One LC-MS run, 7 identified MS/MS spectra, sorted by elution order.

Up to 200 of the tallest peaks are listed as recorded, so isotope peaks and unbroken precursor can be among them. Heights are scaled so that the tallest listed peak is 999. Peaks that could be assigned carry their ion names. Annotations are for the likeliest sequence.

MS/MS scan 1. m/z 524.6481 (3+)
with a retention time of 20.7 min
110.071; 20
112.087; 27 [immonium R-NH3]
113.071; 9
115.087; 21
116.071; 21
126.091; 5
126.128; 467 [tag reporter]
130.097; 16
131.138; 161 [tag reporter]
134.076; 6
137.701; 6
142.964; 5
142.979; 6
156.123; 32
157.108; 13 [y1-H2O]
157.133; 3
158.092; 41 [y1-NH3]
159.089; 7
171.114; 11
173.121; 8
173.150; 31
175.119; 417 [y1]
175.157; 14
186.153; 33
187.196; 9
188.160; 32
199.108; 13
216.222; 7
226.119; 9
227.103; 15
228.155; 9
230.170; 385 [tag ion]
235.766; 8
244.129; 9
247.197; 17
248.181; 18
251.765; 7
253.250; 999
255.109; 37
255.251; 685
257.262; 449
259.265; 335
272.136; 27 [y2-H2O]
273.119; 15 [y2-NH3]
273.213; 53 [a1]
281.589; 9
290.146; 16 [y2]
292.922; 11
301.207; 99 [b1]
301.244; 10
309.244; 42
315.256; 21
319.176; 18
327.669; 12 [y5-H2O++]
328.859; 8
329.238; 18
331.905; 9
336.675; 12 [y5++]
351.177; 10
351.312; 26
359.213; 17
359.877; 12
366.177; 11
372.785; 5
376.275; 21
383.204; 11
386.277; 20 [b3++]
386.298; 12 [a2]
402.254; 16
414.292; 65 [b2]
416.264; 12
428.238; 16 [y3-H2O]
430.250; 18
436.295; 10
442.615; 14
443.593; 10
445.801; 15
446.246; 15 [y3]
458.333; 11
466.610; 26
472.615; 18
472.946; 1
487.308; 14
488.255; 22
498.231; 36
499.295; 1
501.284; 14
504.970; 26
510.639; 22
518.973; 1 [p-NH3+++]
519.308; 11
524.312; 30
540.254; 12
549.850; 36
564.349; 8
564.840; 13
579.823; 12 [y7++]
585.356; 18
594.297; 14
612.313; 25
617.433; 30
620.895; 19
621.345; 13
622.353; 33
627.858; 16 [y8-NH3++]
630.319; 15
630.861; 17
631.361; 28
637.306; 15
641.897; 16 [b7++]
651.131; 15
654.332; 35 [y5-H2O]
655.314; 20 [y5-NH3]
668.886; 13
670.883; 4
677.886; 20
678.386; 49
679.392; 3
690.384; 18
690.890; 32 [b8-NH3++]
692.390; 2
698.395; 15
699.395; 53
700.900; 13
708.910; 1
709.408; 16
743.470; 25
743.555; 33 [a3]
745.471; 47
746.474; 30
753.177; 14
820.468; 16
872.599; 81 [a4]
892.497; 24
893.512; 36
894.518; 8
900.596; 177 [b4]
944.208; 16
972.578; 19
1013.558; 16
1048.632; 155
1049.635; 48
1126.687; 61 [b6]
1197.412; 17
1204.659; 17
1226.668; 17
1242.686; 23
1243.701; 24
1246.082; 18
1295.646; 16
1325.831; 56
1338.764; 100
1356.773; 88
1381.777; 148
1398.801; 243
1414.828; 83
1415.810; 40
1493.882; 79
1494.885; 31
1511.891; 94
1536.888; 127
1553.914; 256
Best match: [TMT6plex]-ALK[TMT6plex]EPERDR - very high, 99%

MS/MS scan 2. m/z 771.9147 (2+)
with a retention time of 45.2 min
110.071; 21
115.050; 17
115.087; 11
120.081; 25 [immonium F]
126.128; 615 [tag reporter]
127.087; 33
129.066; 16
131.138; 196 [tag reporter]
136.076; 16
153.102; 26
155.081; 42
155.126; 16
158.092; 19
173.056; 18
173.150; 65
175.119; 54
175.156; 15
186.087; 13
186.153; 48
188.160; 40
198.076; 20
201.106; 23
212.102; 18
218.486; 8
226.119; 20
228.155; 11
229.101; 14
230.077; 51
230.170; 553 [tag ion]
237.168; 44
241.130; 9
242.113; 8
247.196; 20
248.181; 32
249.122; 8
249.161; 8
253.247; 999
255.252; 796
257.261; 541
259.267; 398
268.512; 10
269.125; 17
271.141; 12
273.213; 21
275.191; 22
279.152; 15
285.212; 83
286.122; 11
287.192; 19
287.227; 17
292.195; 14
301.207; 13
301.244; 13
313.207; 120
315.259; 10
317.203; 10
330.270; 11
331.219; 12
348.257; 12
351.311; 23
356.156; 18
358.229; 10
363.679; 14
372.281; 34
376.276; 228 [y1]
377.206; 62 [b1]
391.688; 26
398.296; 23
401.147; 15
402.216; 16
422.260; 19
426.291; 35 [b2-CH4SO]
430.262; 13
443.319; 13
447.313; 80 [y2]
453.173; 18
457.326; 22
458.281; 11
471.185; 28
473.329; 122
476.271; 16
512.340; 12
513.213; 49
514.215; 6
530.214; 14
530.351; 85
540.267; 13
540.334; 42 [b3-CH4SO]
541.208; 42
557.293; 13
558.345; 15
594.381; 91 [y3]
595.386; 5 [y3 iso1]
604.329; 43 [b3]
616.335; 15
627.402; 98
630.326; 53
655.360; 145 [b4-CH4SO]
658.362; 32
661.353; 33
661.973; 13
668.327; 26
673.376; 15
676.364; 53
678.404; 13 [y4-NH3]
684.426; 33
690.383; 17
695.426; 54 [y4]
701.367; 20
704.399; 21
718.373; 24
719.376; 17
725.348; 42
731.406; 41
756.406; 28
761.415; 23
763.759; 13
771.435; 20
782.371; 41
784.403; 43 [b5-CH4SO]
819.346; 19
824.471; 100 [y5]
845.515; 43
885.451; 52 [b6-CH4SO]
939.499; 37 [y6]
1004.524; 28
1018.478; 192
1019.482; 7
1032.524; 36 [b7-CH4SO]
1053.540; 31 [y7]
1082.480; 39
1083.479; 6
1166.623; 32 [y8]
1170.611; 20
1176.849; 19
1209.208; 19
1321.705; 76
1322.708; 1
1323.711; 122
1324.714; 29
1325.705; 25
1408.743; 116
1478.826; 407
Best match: [TMT6plex]-M[Oxidation]LNDETFAK[TMT6plex] - high, 90%

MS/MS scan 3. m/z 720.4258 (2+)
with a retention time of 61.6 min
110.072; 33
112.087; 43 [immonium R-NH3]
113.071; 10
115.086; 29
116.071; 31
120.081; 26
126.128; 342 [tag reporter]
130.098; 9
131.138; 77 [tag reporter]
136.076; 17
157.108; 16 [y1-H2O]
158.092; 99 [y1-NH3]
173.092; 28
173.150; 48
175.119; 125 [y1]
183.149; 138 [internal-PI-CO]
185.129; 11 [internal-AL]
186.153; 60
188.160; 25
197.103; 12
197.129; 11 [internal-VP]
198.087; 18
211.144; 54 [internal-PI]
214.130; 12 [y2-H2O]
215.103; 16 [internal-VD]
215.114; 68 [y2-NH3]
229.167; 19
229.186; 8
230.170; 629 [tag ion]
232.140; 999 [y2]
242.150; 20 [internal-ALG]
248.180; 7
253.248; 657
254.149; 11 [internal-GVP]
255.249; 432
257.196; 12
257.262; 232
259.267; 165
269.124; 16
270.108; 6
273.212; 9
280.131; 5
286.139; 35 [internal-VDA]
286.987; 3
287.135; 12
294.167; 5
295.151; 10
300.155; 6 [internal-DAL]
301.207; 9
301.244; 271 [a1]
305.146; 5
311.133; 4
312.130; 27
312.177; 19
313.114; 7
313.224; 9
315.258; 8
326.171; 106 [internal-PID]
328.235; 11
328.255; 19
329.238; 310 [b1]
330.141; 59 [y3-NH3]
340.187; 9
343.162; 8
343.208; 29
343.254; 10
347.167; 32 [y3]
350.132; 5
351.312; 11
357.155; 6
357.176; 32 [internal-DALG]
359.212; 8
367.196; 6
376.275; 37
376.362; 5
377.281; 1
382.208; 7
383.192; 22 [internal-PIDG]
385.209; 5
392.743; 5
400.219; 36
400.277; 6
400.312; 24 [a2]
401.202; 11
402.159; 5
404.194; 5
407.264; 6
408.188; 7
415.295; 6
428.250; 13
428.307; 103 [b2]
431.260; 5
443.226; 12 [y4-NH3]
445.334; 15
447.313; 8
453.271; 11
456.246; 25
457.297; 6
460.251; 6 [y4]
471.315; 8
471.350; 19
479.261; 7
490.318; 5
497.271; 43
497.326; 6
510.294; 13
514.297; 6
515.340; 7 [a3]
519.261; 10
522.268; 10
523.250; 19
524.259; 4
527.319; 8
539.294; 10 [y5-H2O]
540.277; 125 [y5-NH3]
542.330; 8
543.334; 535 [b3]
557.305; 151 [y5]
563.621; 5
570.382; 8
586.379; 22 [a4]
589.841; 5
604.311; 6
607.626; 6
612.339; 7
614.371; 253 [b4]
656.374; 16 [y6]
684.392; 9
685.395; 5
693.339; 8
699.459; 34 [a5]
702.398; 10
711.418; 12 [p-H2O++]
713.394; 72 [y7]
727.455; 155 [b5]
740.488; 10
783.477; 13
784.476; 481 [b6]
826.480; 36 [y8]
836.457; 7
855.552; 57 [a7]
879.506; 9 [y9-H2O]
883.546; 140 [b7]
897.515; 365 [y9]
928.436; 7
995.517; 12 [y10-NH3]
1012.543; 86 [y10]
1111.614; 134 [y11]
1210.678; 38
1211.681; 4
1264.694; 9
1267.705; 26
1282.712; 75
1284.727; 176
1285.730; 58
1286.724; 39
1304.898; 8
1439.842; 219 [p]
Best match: [TMT6plex]-VVDALGVPIDGR - very high, 99%

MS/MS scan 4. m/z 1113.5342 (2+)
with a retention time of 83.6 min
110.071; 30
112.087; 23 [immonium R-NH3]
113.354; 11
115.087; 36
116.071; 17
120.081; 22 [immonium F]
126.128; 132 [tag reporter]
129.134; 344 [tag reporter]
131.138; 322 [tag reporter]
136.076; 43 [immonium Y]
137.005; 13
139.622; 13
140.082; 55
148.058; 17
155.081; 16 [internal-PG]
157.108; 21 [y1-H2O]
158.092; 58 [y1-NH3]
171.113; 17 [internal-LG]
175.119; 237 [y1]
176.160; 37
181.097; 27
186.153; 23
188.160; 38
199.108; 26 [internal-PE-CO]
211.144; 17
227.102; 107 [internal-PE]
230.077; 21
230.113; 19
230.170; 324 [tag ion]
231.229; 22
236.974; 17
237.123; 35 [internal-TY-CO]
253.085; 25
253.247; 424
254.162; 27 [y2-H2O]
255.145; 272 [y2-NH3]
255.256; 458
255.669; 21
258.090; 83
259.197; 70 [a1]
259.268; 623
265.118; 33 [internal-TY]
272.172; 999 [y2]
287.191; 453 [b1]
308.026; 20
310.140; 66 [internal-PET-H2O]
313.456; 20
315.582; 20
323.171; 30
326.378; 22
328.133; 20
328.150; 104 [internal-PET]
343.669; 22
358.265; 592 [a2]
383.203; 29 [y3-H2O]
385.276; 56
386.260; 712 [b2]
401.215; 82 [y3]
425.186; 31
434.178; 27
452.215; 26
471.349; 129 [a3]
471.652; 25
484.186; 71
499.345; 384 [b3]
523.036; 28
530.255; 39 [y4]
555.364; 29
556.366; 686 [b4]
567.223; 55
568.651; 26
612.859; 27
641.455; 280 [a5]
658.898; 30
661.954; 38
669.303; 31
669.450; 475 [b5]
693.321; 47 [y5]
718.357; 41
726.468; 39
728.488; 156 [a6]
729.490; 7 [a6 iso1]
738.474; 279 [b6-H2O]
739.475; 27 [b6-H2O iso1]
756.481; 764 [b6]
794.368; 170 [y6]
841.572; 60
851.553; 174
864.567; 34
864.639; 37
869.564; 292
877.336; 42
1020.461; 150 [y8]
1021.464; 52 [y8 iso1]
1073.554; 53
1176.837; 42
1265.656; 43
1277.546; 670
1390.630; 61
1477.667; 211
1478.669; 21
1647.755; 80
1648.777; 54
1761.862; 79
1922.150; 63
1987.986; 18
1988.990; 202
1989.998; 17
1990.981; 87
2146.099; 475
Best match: [+229.1629]-GVLGLSFPGC[+45.9877]PETYEEPR - high, 90%

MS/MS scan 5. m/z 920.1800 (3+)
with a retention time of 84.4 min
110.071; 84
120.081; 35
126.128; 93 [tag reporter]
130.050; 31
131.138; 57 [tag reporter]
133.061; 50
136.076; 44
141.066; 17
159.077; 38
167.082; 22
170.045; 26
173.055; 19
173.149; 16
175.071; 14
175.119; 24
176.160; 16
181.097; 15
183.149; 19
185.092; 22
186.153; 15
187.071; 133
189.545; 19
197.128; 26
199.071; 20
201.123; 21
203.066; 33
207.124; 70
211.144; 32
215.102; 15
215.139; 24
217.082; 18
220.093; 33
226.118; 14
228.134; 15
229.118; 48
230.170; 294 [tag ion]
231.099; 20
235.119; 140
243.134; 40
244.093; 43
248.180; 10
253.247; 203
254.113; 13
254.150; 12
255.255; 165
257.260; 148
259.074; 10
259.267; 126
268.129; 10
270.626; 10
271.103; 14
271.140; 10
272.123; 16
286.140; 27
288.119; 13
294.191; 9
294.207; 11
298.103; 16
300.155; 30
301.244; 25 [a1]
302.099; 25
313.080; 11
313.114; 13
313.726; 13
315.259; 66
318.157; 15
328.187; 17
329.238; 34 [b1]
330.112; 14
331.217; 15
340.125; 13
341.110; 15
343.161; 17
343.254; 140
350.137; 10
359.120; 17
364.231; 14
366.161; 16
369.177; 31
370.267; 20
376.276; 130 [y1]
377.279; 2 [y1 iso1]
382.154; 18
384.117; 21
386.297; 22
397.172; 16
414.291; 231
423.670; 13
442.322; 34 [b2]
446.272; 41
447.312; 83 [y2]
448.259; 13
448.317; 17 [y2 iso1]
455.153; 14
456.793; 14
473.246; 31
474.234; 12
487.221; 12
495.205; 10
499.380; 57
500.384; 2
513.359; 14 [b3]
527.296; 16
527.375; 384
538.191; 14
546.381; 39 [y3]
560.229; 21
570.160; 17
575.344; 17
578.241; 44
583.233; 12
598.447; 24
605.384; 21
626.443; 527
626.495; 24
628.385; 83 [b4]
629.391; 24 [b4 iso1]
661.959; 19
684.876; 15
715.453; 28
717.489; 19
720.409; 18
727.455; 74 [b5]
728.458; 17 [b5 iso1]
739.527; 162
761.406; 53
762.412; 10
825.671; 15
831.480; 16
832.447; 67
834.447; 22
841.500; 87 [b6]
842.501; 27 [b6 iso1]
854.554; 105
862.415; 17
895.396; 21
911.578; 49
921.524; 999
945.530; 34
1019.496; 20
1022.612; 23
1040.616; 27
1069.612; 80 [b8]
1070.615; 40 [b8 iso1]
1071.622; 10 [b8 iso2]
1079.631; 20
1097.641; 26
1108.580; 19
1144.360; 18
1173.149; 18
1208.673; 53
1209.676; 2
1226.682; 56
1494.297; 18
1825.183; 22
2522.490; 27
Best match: [TMT6plex]-VIADVNIDVESAEIDTEGLVAK[TMT6plex] - high, 90%

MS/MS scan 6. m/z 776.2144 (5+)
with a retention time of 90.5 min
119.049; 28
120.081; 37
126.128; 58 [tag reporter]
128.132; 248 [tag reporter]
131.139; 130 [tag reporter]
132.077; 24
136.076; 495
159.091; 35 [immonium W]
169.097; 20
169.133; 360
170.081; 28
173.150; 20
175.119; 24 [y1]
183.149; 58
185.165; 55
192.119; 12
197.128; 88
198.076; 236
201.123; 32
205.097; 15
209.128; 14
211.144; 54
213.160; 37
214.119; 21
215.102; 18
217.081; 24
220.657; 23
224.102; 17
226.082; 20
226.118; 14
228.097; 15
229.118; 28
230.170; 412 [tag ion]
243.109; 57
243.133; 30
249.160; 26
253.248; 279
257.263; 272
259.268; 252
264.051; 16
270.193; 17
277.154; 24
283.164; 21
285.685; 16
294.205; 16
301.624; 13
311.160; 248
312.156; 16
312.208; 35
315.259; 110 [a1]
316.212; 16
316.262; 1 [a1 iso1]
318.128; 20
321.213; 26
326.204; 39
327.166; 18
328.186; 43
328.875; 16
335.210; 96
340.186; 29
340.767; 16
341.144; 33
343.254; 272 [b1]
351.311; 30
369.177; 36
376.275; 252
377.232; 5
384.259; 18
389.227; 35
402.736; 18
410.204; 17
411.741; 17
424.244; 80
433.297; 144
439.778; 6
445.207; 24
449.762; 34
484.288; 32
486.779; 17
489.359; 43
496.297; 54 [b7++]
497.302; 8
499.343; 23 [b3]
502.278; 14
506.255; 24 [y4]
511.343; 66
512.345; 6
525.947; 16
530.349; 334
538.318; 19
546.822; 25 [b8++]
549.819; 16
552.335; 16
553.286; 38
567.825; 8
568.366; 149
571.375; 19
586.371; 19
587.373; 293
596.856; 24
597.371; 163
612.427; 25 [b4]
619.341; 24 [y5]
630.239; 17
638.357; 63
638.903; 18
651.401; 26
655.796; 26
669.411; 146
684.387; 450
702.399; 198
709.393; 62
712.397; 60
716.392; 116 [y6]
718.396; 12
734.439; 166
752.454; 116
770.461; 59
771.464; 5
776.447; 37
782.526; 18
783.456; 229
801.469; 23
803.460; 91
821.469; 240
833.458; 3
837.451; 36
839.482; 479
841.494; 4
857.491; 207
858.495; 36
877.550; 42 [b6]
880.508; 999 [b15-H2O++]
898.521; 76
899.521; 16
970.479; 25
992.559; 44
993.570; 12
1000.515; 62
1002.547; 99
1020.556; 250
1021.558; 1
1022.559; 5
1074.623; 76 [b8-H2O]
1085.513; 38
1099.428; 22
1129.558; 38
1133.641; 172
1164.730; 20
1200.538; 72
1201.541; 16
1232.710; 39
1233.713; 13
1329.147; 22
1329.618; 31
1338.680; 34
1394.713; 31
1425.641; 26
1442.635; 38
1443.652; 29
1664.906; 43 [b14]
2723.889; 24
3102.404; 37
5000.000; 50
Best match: [TMT6plex]-IVGLHQNTVIGSTDITDTWEPLEEGLLPLETTR - high, 90%

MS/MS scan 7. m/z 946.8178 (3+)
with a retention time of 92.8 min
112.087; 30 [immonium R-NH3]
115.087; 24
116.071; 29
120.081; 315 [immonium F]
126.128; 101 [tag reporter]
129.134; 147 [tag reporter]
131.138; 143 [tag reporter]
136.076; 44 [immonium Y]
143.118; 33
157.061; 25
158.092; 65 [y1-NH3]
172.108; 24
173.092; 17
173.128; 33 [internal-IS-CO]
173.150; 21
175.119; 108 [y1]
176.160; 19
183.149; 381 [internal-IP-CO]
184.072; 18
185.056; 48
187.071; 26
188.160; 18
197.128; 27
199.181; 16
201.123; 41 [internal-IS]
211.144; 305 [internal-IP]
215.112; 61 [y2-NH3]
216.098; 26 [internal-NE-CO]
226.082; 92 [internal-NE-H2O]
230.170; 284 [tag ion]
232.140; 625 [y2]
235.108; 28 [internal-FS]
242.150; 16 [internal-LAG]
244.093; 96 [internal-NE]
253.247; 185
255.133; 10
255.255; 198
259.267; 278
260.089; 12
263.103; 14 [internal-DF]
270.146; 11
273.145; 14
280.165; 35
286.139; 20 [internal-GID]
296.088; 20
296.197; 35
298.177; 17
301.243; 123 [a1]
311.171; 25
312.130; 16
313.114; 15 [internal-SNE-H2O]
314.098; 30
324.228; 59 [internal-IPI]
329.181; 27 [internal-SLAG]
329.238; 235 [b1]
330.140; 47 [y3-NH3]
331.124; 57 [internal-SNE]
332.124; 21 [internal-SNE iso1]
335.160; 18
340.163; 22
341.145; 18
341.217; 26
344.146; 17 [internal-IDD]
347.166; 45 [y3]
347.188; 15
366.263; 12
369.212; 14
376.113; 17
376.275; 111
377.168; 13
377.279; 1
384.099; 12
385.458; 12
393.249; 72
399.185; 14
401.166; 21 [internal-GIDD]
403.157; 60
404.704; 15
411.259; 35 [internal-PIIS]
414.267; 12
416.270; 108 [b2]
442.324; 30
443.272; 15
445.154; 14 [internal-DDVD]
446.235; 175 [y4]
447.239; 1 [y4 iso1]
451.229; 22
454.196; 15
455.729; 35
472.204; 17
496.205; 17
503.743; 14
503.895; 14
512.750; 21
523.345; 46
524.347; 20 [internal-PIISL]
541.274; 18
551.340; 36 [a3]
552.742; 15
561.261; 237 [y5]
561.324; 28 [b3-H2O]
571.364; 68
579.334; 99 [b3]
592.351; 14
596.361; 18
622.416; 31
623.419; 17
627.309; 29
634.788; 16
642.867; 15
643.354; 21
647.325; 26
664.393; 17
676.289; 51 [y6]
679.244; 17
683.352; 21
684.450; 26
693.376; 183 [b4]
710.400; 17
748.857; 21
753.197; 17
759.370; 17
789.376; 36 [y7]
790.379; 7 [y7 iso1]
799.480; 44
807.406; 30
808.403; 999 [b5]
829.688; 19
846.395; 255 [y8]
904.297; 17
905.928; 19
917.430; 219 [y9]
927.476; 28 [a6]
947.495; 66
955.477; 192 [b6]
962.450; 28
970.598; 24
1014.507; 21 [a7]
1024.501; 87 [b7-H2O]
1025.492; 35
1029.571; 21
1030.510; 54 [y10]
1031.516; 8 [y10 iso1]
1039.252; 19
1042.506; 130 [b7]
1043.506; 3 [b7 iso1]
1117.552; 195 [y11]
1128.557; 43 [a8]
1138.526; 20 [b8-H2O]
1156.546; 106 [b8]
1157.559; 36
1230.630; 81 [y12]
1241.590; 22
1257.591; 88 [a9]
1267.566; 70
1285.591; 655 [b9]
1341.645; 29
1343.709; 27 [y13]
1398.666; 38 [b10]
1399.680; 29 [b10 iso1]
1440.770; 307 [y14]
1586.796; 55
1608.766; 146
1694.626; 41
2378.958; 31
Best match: [TMT6plex]-VSYNDFSNEIPIISLAGIDDVDGR - very high, 99%

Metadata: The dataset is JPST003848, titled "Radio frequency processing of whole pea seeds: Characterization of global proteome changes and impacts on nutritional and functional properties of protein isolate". The sample was prepared from Lathyrus oleraceus subsp. oleraceus. Experimental condition: material: seed protein isolate. Digestion: trypsin. Run on Q Exactive.